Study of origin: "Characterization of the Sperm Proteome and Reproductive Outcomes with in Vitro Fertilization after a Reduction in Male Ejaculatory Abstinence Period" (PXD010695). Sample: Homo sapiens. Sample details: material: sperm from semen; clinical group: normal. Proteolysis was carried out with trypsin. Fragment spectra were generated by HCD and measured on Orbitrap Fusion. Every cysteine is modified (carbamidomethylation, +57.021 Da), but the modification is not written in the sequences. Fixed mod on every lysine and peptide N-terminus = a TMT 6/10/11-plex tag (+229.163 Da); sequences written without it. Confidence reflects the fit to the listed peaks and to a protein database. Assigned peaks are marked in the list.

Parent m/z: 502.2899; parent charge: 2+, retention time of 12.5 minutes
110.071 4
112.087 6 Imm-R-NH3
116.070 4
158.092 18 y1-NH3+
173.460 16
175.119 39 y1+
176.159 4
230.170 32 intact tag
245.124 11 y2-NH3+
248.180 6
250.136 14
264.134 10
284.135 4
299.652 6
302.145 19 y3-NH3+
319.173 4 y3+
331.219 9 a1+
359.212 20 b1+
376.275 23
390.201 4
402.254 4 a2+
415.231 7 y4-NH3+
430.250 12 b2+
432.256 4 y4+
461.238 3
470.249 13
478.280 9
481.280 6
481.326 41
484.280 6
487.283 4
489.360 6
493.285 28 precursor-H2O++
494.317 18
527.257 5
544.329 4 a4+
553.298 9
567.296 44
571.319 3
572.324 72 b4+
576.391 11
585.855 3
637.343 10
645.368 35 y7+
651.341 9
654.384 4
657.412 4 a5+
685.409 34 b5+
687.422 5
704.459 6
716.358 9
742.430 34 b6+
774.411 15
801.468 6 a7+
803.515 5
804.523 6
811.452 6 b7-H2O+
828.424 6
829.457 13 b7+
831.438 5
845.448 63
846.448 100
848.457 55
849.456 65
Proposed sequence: EAAALGSR (almost certain, 98%)
PTMs: only the fixed ones; Precursor mass error: -0.8 ppm; Backbone bonds with an ion: 6 of 7; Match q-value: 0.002